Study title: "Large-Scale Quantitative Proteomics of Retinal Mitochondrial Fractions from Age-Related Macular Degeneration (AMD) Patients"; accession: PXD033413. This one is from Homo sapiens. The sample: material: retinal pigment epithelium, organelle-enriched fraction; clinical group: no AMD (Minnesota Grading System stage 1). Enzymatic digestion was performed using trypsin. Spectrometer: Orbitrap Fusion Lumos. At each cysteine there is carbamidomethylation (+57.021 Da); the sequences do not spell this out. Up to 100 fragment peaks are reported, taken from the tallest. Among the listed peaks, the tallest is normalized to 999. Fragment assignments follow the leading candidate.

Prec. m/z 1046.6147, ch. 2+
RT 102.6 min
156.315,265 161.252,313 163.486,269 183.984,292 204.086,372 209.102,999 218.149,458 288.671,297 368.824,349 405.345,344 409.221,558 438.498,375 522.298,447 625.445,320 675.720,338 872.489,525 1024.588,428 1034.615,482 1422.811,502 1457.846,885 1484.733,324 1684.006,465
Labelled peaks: 218.149 -> y2+ +AK, 1457.846 -> y14+, 1684.006 -> y16+ +LI, 209.102 -> b2+ +HA, 409.221 -> b4+ +LS, 522.298 -> b5+ +L, 1034.615 -> b10+, 872.489 -> b17-H2O++
Top hit: HALSLIATARPPAFITTIAK (90%)
Bond coverage: 6 of 19
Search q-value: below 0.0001
Precursor neutral mass: 2091.215 Da
Stretches of unproven order: H1-A2, L3-S4, A7-R10, P11-I18, A19-K20